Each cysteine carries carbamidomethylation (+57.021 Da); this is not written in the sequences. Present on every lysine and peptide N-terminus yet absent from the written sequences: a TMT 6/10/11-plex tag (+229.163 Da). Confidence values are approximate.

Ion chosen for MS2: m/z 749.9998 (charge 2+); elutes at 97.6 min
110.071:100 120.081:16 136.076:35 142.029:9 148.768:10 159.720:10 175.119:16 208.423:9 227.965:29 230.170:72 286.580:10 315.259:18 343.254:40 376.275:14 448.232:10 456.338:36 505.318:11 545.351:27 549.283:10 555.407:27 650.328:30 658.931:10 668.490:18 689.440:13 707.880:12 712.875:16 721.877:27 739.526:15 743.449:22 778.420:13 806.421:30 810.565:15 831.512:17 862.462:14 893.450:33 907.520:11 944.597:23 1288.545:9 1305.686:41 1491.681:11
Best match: LLVLAALAEK (confidence 99%)
PTMs: only the fixed ones
Formula: C65[13C]8H129N13[15N]2O17
Monoisotopic mass: 1497.9900 Da
Precursor error: -3.3 ppm
Backbone bonds with an ion: 8 of 9
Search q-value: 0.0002
Fragment assignments: 230.170 cleaved tag; 315.259 a1+; 343.254 b1+; 376.275 y1+; 456.338 b2+; 505.318 y2+; 555.407 b3+; 668.490 b4+; 689.440 y4+; 739.526 b5+; 743.449 y5-NH3+; 810.565 b6+; 831.512 y6+; 944.597 y7+

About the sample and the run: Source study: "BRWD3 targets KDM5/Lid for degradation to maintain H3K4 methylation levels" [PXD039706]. Material from Drosophila melanogaster was analysed. Recorded for this sample: material: embryos; time: 18-24 h after egg laying; extract: anti-HA immunoprecipitation; mixed conditions: BRWD3-HA IP and Oregon-R control IP, 3 replicates each. The digestion used trypsin. Peptides were fragmented with HCD and the spectra were recorded on Orbitrap Fusion.